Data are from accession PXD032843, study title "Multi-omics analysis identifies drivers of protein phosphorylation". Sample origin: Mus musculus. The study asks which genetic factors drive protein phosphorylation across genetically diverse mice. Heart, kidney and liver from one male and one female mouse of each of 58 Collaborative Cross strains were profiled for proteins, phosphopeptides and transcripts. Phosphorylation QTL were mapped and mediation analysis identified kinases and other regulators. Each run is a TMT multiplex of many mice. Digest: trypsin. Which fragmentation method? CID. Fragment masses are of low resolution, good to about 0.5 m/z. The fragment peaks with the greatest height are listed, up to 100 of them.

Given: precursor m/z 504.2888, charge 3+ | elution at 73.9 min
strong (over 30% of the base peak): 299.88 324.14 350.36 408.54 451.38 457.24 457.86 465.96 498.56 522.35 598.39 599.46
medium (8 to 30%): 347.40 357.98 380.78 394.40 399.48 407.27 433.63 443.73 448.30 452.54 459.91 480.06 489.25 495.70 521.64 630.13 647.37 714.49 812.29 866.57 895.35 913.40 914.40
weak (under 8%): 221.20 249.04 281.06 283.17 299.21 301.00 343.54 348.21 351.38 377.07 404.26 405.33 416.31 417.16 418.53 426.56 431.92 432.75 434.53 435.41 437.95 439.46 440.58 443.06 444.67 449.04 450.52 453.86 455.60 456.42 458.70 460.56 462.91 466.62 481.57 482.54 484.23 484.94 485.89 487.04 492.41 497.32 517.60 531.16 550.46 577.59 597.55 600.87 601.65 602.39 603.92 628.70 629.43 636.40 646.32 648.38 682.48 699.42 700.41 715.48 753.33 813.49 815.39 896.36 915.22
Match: (+304.21)-INS(+79.97)LTFK(+304.21)
Probability: 0.95
PTMs: a TMTpro tag on the N-terminus, phosphorylation on S3 and a TMTpro tag on K7 | Monoisotopic mass: 1509.8453 Da | Error: -0.5 ppm | Share of listed intensity explained: 44% | Backbone bonds with an ion: 2 of 6 | Residues whose order the peaks leave open: I1-T5
Identified fragments: 299.88 [y(2)++]; 350.36 [y(3)++ or b(3)++]; 357.98 [b(4)-H3PO4++]; 408.54 [b(5)-H3PO4++]; 448.30 [b(5)-H2O++]; 451.38 [y(1)]; 452.54 [y(1) 13C]; 457.24 [b(5)++]; 498.56 [parent-H2O+++]; 598.39 [y(2)]; 714.49 [b(4)-H3PO4]; 812.29 [b(4) or y(4)]; 913.40 [b(5)]